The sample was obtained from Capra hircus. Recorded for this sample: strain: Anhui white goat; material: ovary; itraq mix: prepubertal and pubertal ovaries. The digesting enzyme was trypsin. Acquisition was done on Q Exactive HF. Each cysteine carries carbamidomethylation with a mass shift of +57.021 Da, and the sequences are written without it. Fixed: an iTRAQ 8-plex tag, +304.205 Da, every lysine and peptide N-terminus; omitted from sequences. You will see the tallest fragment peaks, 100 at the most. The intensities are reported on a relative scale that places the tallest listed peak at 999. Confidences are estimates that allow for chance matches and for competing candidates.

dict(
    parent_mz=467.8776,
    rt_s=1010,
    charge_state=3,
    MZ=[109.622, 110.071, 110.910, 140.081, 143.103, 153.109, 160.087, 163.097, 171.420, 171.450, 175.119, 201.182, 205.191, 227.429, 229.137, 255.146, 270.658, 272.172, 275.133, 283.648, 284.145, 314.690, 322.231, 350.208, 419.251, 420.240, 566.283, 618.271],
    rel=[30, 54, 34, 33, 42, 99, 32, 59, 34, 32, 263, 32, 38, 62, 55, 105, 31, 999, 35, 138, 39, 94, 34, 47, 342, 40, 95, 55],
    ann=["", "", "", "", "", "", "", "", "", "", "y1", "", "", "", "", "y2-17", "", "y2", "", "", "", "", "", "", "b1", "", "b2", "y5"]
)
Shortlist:
1) NM[Oxidation]M[Oxidation]AACDPR	99%
Modifications: oxidation on M2 and oxidation on M3; Formula: C47[13C]7H92N17[15N]O19S3; Monoisotopic mass: 1400.6153 Da; Matched intensity: 63%; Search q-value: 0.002; Order not fixed by the main ion series: M3-A4, A5-D7